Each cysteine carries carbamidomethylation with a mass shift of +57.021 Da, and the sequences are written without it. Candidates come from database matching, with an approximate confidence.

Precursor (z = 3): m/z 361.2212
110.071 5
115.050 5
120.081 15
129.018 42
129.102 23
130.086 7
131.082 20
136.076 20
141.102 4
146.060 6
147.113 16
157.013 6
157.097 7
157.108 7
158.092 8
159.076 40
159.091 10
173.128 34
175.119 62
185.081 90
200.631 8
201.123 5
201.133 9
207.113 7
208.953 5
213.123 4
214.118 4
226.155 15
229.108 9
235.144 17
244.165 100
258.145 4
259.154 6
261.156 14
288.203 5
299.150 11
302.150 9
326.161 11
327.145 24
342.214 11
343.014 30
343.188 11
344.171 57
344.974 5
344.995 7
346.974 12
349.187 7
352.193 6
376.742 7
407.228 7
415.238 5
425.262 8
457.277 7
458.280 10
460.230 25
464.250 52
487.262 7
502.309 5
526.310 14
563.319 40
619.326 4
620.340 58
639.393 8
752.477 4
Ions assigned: 175.119 -> y1 | 288.203 -> y2 | 425.262 -> y3 | 526.310 -> y4 | 639.393 -> y5 | 752.477 -> y6 | 376.742 -> y6++ | 157.108 -> y1-H2O | 158.092 -> y1-NH3 | 110.071 -> immonium H
Top hit: SK(+114.04)ILTHIR - 0.90
Formula: C47H84N16O13
Theoretical neutral mass: 1080.6404 Da
Error: +1.3 ppm
Matched intensity: 12%
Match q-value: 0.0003
Order taken from the database: S1-K2

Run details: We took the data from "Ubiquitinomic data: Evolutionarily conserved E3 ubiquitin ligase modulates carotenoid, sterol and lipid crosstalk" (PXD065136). The sample comes from Phaffia rhodozyma. Sample details: strain: CBS 6938; material: cells; time: 12 h culture; extract: K-ε-GG ubiquitin remnant peptide enrichment. Enzyme used for proteolysis: trypsin. Precursors were fragmented using HCD; instrument: Q Exactive HF-X.